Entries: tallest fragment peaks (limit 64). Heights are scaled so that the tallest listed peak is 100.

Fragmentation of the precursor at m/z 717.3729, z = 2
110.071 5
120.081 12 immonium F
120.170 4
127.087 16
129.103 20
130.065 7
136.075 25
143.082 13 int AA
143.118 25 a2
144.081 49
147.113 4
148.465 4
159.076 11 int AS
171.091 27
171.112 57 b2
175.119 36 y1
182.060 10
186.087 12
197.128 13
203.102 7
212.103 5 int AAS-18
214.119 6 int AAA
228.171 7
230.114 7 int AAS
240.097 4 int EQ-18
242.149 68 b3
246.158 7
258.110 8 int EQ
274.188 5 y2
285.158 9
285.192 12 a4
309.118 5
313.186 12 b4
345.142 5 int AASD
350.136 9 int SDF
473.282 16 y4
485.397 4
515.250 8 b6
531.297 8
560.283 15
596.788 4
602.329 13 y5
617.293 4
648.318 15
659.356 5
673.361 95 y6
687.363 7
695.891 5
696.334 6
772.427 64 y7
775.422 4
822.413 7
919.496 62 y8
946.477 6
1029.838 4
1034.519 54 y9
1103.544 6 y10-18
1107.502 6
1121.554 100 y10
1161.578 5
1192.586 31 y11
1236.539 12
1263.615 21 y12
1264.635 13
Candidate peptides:
- VAAASDFVAEQAVR	0.99
Modified residues: none | Calculated monoisotopic mass: 1432.7310 Da | Precursor error: +0.1 ppm | Bond coverage: 11 of 13 | Protein: Bifunctional glutamine synthetase adenylyltransferase/adenylyl-removing enzyme (glnE, Q9HUF4) | Position in protein: 53-66 | Neutral mass: 1432.731 Da | Residues whose order the peaks leave open: V1-A2, Q11-A12

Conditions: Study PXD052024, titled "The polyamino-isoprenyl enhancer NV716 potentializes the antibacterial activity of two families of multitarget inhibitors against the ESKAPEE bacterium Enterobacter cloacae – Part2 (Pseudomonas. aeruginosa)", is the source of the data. The origin of the sample is Pseudomonas aeruginosa BWHPSA046. Recorded for this sample: strain: PAO1; material: total cell lysate; extract: streptavidin enrichment of desthiobiotin-clicked proteins. The peptides come from proteins digested with trypsin. Data acquired on Q Exactive Plus. Processing: isotope clusters collapsed and converted to charge 1; other peaks left as measured.